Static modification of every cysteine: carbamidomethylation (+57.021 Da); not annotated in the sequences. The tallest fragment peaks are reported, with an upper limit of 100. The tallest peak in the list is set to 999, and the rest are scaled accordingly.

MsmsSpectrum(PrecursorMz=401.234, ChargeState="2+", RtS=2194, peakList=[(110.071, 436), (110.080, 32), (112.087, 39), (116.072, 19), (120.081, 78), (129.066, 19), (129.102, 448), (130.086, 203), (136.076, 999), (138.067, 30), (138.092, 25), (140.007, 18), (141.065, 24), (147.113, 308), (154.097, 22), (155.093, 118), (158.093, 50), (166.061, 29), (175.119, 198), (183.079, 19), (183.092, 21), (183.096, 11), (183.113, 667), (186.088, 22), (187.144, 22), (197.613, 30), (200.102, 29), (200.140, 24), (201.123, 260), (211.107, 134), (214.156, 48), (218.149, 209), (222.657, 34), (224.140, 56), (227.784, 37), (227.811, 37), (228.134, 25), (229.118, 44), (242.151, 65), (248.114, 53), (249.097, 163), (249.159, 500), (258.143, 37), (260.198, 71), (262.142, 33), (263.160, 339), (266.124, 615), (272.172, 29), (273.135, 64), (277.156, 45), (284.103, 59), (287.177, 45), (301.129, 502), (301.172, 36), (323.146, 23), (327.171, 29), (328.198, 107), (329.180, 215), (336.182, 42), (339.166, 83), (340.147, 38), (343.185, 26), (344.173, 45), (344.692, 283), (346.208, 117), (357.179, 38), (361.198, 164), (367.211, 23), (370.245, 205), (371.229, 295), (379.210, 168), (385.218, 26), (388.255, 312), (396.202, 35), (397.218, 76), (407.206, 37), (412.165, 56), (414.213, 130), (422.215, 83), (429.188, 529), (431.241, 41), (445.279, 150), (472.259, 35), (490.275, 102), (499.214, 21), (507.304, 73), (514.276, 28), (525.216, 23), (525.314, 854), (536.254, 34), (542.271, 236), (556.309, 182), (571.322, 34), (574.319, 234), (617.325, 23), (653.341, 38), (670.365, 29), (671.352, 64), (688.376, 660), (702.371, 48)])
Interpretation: HYLGALK
Reliability: outside chance, 30%
Alternative assignments: nothing close
Neutral mass: 800.453 Da
Matched peaks: y1 = 147.113, y2 = 260.198, y4 = 388.255, b2 = 301.129, b3 = 414.213, b5 = 542.271, y1-H2O = 129.102, y1-NH3 = 130.086, y4-H2O = 370.245, y4-NH3 = 371.229, b3-H2O = 396.202, a2 = 273.135, a5 = 514.276, internal LGA = 242.151, imm H = 110.071, imm Y = 136.076

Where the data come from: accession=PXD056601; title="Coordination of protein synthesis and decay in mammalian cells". The specimen is from Mus musculus. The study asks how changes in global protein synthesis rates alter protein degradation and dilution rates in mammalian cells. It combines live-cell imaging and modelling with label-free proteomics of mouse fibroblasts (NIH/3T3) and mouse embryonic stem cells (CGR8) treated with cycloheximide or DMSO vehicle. Digestion protease: trypsin. Acquired on Orbitrap Exploris 480 with HCD.